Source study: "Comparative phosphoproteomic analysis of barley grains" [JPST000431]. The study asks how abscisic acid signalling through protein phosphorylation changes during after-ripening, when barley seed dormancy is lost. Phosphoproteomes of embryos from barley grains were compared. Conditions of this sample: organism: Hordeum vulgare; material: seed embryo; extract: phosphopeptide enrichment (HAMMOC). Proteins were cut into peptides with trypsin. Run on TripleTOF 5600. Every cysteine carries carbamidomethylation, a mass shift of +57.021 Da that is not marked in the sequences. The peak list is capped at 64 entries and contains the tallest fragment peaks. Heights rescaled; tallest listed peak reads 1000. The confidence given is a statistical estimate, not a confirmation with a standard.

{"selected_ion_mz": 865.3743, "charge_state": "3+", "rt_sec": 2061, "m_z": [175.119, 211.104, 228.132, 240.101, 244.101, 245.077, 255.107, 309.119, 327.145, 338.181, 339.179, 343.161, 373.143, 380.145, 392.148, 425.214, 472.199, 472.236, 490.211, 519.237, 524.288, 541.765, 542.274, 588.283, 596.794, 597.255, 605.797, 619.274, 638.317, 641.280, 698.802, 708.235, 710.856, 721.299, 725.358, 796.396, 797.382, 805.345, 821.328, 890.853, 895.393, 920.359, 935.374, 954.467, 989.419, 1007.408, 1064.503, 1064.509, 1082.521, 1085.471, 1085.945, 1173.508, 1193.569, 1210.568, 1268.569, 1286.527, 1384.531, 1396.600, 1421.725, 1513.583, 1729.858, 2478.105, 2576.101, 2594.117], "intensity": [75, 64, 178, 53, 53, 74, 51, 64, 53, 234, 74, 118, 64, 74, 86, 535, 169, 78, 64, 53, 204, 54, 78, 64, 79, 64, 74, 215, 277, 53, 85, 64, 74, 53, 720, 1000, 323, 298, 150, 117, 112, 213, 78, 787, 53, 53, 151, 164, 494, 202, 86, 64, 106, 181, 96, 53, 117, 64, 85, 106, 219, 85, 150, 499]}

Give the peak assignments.
175.119: y1 | 338.181: y2 | 425.214: y3 | 524.288: y4 | 638.317: y5 | 725.358: y6 | 796.396: y7 | 954.467: y9 | 1082.521: y10 | 541.765: y10²⁺ | 1210.568: y11 | 605.797: y11²⁺ | 710.856: y13²⁺ | 895.393: y16²⁺ | 228.132: b2 | 343.161: b3 | 472.199: b4 | 619.274: b5 | 805.345: b7 | 920.359: b8 | 1007.408: b9 | 1384.531: b12 | 1064.509: y10-H2O | 1193.569: y11-NH3 | 596.794: y11-H2O²⁺ | 211.104: b2-NH3 | 2594.117: parent | 245.077: internal-DE | 392.148: internal-DEF

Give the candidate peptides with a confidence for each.
VQDEFGEDSS(ph)PLQQSAASNVSYR 0.90 or VQDEFGEDS(ph)SPLQQSAASNVSYR 0.10

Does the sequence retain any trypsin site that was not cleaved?
None present.